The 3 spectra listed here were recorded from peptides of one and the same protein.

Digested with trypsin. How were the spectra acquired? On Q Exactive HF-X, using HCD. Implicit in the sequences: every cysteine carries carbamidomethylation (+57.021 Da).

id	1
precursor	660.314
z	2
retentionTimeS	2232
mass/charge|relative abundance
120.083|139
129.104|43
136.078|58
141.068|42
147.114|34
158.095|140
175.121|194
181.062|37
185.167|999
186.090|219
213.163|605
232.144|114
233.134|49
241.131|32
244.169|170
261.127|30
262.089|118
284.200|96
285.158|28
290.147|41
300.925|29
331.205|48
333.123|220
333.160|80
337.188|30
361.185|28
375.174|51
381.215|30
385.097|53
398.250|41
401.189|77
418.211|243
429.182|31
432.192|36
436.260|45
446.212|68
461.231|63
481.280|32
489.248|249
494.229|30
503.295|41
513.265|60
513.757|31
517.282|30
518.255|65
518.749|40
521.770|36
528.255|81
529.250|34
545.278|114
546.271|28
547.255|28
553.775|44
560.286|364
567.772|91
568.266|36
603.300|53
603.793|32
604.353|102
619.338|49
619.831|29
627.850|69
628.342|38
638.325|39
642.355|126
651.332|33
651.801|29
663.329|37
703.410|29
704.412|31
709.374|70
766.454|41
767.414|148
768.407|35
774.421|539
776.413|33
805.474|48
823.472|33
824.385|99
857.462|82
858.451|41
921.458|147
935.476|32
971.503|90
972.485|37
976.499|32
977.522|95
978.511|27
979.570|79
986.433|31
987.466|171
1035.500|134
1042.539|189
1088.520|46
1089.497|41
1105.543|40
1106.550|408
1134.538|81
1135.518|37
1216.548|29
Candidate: NAFYDAYKDGR
Probability: 99%
Matched peaks: 175.121 [y1 +R], 232.144 [y2 +G], 709.374 [y6], 987.466 [y8 +YD], 1134.538 [y9 +F], 567.772 [y9^2], 186.090 [b2 +NA], 333.160 [b3 +F], 158.095 [a2], 651.801 [prec-NH3^2], 120.083 [immonium F], 136.078 [immonium Y]
Probably co-isolated: LVANM[Oxidation]ITAAGADR, 2+, precursor 659.85. Ions: 213.163 [b2], 284.200 [b3], 290.147 [y2], 361.185 [y3], 418.211 [y4], 489.248 [y5], 560.286 [y6], 774.421 [y8], 921.458 [y9], 1035.500 [y10]

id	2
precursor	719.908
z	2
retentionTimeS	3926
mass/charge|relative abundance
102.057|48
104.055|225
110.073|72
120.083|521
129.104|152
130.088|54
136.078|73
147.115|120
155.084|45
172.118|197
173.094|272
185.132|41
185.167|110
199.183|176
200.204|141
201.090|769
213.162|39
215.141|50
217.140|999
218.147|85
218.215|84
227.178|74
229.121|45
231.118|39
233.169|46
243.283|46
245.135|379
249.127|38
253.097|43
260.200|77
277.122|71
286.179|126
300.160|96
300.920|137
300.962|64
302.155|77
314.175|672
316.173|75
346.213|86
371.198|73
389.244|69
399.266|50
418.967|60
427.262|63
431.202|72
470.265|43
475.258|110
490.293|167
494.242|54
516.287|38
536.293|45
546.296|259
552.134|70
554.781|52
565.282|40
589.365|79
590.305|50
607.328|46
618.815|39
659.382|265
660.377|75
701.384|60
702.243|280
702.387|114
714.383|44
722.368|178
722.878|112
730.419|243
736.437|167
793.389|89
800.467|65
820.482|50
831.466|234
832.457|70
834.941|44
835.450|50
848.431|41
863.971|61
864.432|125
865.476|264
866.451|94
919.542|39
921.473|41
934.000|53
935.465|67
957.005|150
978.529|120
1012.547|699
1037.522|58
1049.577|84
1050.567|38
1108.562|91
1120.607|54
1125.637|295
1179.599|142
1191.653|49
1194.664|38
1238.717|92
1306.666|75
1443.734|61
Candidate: AEIIFEFVTELK
Probability: 99%
Matched peaks: 147.115 [y1 +K], 260.200 [y2 +L], 389.244 [y3 +E], 490.293 [y4 +T], 589.365 [y5 +V], 736.437 [y6 +F], 865.476 [y7 +E], 1012.547 [y8 +F], 1125.637 [y9 +I], 1238.717 [y10 +I], 201.090 [b2 +AE], 314.175 [b3 +I], 427.262 [b4 +I], 1050.567 [b9], 1179.599 [b10 +E], 129.104 [y1-H2O], 130.088 [y1-NH3], 173.094 [a2], 286.179 [a3], 399.266 [a4], 102.057 [immonium E], 120.083 [immonium F]
Probably co-isolated: MLADIAVHDAAAFTALAEQAK, 3+, precursor 719.72. Ions: 245.135 [b2], 316.173 [b3], 346.213 [y3], 431.202 [b4], 475.258 [y4], 546.296 [y5], 659.382 [y6], 730.419 [y7], 831.466 [y8], 1037.522 [b10], 1049.577 [y10], 1108.562 [b11], 1120.607 [y11], 1191.653 [y12], 1443.734 [y14]

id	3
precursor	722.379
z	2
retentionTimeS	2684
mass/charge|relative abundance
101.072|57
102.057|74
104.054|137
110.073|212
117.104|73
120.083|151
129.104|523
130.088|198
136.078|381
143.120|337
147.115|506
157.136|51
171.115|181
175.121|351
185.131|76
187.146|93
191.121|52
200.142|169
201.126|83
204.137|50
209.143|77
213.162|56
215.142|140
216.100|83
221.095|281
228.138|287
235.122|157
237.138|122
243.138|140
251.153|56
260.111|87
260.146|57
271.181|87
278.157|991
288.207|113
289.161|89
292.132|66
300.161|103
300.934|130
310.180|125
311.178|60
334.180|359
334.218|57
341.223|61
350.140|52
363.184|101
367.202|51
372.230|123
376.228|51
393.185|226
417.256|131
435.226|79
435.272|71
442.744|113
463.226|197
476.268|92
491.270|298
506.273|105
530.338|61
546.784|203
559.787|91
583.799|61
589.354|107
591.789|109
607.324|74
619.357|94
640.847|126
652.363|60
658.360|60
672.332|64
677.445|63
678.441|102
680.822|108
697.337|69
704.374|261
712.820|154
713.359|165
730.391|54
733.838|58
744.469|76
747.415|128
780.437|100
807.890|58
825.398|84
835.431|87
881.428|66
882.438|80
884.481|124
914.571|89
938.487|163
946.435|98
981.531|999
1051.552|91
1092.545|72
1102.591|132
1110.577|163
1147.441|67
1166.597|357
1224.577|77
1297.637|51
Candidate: YGIEPHQIIDMK
Probability: 99%
Matched peaks: 147.115 [y1 +K], 278.157 [y2 +M], 393.185 [y3 +D], 506.273 [y4 +I], 619.357 [y5 +I], 747.415 [y6 +Q], 884.481 [y7 +H], 442.744 [y7^2], 981.531 [y8 +P], 491.270 [y8^2], 1110.577 [y9 +E], 640.847 [y11^2 +GI], 221.095 [b2 +YG], 334.180 [b3 +I], 463.226 [b4 +E], 697.337 [b6 +PH], 825.398 [b7 +Q], 938.487 [b8 +I], 1166.597 [b10 +ID], 583.799 [b10^2], 1297.637 [b11 +M], 129.104 [y1-H2O], 130.088 [y1-NH3], 260.146 [y2-H2O], 730.391 [y6-NH3], 546.784 [y9-H2O^2], 143.120 [int GI-CO], 171.115 [int GI], 215.142 [int IE-CO], 235.122 [int PH], 243.138 [int IE], 300.161 [int GIE], 363.184 [int PHQ], 476.268 [int PHQI], 589.354 [int PHQII], 101.072 [immonium Q], 102.057 [immonium E], 104.054 [immonium M], 110.073 [immonium H], 136.078 [immonium Y]

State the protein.
DNA polymerase I (polA, A0AAW9K2K1, Carnobacterium maltaromaticum).

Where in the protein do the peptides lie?
NAFYDAYKDGR (73-83), YGIEPHQIIDMK (175-186), AEIIFEFVTELK (305-316).

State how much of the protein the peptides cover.
Covered: 35 of 886 residues = 4%.